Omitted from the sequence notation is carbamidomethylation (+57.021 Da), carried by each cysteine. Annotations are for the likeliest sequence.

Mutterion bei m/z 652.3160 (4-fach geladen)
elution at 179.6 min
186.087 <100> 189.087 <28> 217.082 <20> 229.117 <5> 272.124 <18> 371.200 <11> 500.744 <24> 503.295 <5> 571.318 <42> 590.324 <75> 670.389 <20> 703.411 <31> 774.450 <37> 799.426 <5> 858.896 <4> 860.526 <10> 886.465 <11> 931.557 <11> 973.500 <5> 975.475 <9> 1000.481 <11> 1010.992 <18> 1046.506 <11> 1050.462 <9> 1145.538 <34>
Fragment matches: 186.087 [b2]; 189.087 [DT-CO internal]; 217.082 [DT internal]; 229.117 [ID internal]; 371.200 [y3]; 571.318 [y5]; 670.389 [y6]; 799.426 [y7]; 886.465 [y8]; 973.500 [y9]; 975.475 [y17++]; 1010.992 [y18++]; 1046.506 [y19++]; 1145.538 [y11]
Candidates, best first:
1. GQIDTAACFRDLLGDSSEVSLSHK 0.90
PTMs: only the fixed ones; Theoretical neutral mass: 2605.2442 Da; Cleavages seen: 11 of 23; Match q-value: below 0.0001; From protein: Histidine ammonia-lyase (hutH, Q88CZ7); Location: 249-272; Organism: Pseudomonas putida; Observed mass: 2605.235 Da; Order taken from the database: G1-Q2, I3-T5, C8-L13, G14-D15, S20-L21, S22-K24

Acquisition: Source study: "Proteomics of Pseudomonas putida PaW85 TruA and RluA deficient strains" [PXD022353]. Sample: Pseudomonas putida KT2440. Experimental condition: strain: PaW85 (KT2440 isogenic); material: whole cells; genotype: rluA deletion; medium: M9 glucose + casamino acids; time: mid-log phase. The protease here was trypsin. Spectra from LTQ Orbitrap XL.